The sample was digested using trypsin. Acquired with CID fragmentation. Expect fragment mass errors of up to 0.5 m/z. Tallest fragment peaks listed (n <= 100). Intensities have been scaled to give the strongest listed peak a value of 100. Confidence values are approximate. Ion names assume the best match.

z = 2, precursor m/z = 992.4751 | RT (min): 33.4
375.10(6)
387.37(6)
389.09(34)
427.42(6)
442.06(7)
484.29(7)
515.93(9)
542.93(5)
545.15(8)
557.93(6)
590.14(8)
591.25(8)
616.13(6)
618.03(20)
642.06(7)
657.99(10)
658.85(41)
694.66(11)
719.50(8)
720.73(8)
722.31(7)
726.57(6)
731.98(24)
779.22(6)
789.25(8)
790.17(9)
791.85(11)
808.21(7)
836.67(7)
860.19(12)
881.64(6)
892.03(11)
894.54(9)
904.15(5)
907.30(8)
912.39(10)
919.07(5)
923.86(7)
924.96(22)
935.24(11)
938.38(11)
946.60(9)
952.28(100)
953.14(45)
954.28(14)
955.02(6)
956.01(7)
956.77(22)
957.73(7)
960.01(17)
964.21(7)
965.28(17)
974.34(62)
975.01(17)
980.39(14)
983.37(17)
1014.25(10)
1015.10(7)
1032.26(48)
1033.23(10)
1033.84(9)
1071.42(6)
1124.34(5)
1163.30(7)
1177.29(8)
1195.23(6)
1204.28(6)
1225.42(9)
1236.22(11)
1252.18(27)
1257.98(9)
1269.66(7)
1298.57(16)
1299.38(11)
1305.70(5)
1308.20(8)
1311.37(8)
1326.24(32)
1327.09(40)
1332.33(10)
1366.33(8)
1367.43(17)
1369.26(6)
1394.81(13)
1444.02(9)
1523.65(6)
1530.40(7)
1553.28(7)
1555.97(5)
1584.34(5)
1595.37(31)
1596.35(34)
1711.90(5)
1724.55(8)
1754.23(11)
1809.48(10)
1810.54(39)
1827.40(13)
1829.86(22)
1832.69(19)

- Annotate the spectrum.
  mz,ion
389.09,y3
657.99,y6
1032.26,y10
1195.23,y11
1252.18,y12
1366.33,y13
618.03,b4
731.98,b5
789.25,b6
952.28,b7
1163.30,b10
1326.24,b11
1595.37,b14
1809.48,b16
542.93,y5-H2O
860.19,y8-H2O
1014.25,y10-H2O
1177.29,y11-H2O
1308.20,b11-H2O
590.14,a4
935.24,y9 or b7-NH3
983.37,p-H2O²⁺
953.14,b7 13C
1033.23,y10 13C
1596.35,b14 13C

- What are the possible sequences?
  [TMT6plex]-GPAYNGYPGGYPGDVDR
Match probability: 99%
Other contenders: none in contention

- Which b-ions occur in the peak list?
  b4, b5, b6, b7, b10, b11, b14 and b16.

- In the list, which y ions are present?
  y3, y6, y10, y11, y12 and y13.

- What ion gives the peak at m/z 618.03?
  The peak at m/z 618.03 is b4: the first 4 residues (GPAY), charge 1+.

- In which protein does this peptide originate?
  Lipolysis-stimulated lipoprotein receptor (LSR, Q86X29), residues 346 to 362.